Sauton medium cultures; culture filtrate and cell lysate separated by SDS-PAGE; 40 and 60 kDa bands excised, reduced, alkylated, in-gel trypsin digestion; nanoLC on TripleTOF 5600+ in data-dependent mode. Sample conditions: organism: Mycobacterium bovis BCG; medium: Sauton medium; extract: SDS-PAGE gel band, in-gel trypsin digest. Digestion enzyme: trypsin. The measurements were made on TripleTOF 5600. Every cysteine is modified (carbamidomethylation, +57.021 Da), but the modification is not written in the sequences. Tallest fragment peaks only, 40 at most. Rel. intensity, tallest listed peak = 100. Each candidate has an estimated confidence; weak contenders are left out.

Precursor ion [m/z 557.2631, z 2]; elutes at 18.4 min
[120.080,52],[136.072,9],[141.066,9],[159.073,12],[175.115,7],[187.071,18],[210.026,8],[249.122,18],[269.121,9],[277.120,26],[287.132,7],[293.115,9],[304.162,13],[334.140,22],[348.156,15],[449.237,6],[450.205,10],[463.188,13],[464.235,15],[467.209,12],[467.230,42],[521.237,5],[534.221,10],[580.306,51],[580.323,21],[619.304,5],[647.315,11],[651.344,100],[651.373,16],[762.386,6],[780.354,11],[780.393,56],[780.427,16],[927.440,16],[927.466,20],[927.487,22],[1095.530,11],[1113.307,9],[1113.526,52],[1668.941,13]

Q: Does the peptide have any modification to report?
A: No, nothing to report.

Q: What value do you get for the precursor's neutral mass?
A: The value is 1112.512 Da, the product of (m/z − 1.00728) and 2.

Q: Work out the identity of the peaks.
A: 304.162 [y2 +ER] | 467.230 [y3 +Y] | 580.306 [y4 +I] | 651.344 [y5 +A] | 780.393 [y6 +E] | 927.466 [y7 +F] | 464.235 [y7^2+] | 187.071 [b2 +GE] | 334.140 [b3 +F] | 463.188 [b4 +E] | 534.221 [b5 +A] | 647.315 [b6 +I] | 287.132 [y2-17] | 450.205 [y3-17] | 762.386 [y6-18] | 1113.526 [precursor] | 277.120 [int(EF)] | 293.115 [int(YE)] | 348.156 [int(FEA)] | 120.080 [imm. F]

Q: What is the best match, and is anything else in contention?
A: GEFEAIYER
How sure: confident, 99%

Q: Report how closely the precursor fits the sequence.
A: Error in ppm: -2.0 (calculated m/z 557.2642).

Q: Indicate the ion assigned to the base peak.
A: m/z 651.344: y5, the last 5 residues (AIYER), charge 1+.

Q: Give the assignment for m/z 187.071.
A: The ion observed at m/z 187.071 is b2. It represents the first 2 residues (GE), charge 1+.